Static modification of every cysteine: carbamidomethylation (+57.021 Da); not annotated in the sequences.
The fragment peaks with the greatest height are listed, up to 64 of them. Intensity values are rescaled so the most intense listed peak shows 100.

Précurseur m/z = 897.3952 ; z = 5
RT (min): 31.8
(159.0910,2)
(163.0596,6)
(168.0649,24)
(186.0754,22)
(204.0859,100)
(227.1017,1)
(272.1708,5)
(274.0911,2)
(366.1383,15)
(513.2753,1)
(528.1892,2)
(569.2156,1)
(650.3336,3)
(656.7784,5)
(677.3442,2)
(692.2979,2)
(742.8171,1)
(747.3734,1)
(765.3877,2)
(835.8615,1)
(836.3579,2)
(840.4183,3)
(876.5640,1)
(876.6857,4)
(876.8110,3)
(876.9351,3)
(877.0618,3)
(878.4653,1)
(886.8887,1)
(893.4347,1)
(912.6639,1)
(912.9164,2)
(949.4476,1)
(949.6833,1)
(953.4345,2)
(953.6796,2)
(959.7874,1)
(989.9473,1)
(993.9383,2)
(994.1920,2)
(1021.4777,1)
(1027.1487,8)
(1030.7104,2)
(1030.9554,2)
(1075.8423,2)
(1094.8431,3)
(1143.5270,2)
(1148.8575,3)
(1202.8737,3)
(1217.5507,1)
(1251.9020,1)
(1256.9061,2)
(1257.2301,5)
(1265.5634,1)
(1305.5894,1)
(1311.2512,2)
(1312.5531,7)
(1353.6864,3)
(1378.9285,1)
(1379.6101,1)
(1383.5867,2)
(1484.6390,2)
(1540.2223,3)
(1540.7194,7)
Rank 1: AEIHGGSLIN(HexNAc4Hex4Fuc1)LTWTAPGDDYDHGTAHK, probability 0.90
PTMs: an N-glycan of composition HexNAc4Hex4Fuc1 on N10
Precursor error: +0.1 ppm
Share of listed intensity explained: 76%
Backbone bonds with an ion: 8 of 26
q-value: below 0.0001
Ions assigned:
m/z 513.28: y5
m/z 650.33: y6
m/z 1312.55: y12
m/z 656.78: y12(2+)
m/z 1383.59: y13
m/z 692.30: y13(2+)
m/z 1484.64: y14
m/z 742.82: y14(2+)
m/z 835.86: y15(2+)
m/z 765.39: b8
m/z 878.47: b9
m/z 747.37: b8-H2O
m/z 168.06: oxonium HexNAc-2H2O
m/z 186.08: oxonium HexNAc-H2O
m/z 204.09: oxonium HexNAc
m/z 366.14: oxonium HexHexNAc
m/z 528.19: oxonium Hex2HexNAc
m/z 1027.15: Y1(3+)
m/z 1075.84: Y1+Fuc(3+)
m/z 1094.84: Y2(3+)
m/z 1143.53: Y2+Fuc(3+)
m/z 1148.86: Y3(3+)
m/z 1202.87: Y4(3+)
m/z 1256.91: Y5(3+)
m/z 1540.22: Y1(2+)
m/z 159.09: Imm-W
m/z 836.36: y15(2+) iso1
m/z 1257.23: Y5(3+) iso1
m/z 1540.72: Y1(2+) iso1

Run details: Cleaved with trypsin. Method used for fragmentation: HCD.